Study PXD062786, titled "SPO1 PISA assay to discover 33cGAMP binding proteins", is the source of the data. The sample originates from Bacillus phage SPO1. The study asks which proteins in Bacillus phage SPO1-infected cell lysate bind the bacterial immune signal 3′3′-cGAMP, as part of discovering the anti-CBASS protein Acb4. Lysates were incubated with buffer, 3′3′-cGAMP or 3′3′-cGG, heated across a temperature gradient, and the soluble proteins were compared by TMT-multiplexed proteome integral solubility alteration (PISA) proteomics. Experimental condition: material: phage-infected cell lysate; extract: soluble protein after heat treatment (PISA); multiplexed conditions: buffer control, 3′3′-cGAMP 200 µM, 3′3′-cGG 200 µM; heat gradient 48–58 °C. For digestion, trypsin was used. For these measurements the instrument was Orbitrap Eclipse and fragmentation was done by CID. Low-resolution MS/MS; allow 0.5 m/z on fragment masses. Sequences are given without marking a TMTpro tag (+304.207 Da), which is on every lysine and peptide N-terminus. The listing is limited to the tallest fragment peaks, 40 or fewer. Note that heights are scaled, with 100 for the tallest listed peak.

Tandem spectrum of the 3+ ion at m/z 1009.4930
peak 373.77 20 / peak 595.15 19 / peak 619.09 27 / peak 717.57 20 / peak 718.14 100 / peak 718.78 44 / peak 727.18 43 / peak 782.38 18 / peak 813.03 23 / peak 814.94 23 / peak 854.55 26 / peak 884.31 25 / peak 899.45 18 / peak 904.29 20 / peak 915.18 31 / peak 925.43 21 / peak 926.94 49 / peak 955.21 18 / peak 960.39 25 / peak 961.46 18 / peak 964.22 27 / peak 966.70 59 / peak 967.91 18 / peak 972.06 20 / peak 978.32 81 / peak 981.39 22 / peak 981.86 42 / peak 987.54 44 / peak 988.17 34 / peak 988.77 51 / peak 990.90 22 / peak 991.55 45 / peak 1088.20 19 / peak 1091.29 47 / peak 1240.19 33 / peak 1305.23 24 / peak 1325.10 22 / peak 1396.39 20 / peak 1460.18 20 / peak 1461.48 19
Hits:
* EAGGVPFEFNTIGVDDGIAM(+15.99)GHIGM(+15.99)R (prob. 90%)
Modifications: oxidation on M20 and oxidation on M25
Calculated mass: 3025.4598 Da
Share of listed intensity explained: 22%
Backbone bonds with an ion: 7 of 25
Neutral mass: 3025.457 Da
Residues whose order the peaks leave open: E1-G4, P6-E8, F9-T11, I12-D15, D16-I18, A19-I23, G24-R26
Fragment assignments:
904.29  y8
595.15  y11++
619.09  b4
718.14  b5
1091.29  b8
727.18  b11++
1325.10  b23++